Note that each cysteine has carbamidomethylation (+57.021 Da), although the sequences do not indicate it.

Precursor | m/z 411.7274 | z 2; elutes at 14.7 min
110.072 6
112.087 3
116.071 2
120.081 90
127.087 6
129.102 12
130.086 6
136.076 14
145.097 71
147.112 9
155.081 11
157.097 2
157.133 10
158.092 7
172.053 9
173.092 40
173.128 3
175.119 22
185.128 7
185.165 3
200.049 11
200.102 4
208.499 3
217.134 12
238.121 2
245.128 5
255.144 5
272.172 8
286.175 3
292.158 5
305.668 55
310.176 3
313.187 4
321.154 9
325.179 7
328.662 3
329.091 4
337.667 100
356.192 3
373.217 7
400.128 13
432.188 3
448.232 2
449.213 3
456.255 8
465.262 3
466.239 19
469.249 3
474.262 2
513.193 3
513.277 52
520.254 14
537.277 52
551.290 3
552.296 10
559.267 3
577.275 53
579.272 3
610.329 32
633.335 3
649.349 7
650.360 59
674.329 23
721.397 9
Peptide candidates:
1. TALAQYR [firm]
PTMs: none
Molecular formula: C36H59N11O11
Theoretical neutral mass: 821.4396 Da
Precursor mass error: +0.8 ppm
Matched intensity: 36%
Backbone bonds with an ion: 5 of 6
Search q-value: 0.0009
Stretches of unproven order: Q5-Y6
Fragment assignments: a2 (145.10); y5 (650.36); y4 (537.28); b2 (173.09); y1 (175.12); y3 (466.24); Y immonium (136.08); y4-NH3 (520.25); b2-H2O (155.08); y6 (721.40); y2-NH3 (321.15); y1-NH3 (158.09); internal LAQ (313.19); y5-NH3 (633.34); R-NH3 immonium (112.09); y3-NH3 (449.21); b3 (286.18); y3-H2O (448.23)

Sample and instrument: Peptides were generated by digestion with trypsin. The instrument in this experiment was Q Exactive; ions were fragmented by HCD.